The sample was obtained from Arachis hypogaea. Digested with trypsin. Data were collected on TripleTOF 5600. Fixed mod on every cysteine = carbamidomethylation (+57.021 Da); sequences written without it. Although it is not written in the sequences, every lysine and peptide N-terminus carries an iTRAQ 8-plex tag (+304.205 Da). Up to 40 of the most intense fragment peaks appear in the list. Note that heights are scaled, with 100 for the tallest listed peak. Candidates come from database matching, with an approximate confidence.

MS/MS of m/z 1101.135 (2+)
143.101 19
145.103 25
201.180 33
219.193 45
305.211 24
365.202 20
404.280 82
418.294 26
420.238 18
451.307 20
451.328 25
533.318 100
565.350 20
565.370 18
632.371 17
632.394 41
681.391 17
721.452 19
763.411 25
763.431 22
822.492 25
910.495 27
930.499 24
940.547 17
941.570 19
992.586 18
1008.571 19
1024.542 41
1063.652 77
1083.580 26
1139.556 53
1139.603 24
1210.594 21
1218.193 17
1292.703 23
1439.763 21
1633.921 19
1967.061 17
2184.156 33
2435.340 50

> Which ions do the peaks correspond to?
305.211: intact tag, 418.294: b1, 533.318: b2, 565.370: y2, 632.394: b3, 721.452: y4, 763.431: b4, 822.492: y5, 910.495: b5, 992.586: y7, 1024.542: b6, 1063.652: y8

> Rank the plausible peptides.
LDVMFNNAGITGVNK [near certain, 99%]

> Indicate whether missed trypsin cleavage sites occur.
It has none.